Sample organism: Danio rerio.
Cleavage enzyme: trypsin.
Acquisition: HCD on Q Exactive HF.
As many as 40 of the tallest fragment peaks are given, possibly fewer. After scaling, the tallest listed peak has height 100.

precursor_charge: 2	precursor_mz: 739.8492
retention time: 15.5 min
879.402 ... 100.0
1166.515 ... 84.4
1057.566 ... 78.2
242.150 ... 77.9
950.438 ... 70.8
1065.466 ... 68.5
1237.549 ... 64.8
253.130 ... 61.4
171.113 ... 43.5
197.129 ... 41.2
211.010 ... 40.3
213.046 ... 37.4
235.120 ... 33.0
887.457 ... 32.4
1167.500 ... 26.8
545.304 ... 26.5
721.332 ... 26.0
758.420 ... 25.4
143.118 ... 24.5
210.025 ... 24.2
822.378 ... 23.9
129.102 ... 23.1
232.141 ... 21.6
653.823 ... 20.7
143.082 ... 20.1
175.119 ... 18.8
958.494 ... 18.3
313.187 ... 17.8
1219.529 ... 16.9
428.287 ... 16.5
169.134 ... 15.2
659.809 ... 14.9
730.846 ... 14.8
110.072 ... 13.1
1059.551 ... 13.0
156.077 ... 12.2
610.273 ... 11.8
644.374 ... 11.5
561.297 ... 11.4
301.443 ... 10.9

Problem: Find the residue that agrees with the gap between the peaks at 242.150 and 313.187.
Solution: The gap amounts to 71.037; the matching residue is alanine (A) at residue mass 71.037.

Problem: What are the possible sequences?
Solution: AAVATDAGTC(+57.02)SEIGR [0.99]

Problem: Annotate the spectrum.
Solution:
| m/z | ion |
|---|---|
| 175.119 | y1 |
| 232.141 | y2 |
| 561.297 | y5 |
| 721.332 | y6 |
| 822.378 | y7 |
| 879.402 | y8 |
| 950.438 | y9 |
| 1065.466 | y10 |
| 1166.515 | y11 |
| 1237.549 | y12 |
| 143.082 | b2 |
| 242.150 | b3 |
| 313.187 | b4 |
| 1219.529 | y12-H2O |
| 610.273 | y12-H2O++ |
| 659.809 | y13-H2O++ |
| 730.846 | precursor-H2O++ |
| 143.118 | internal AV-CO |
| 171.113 | internal AV |

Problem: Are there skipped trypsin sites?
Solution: None present.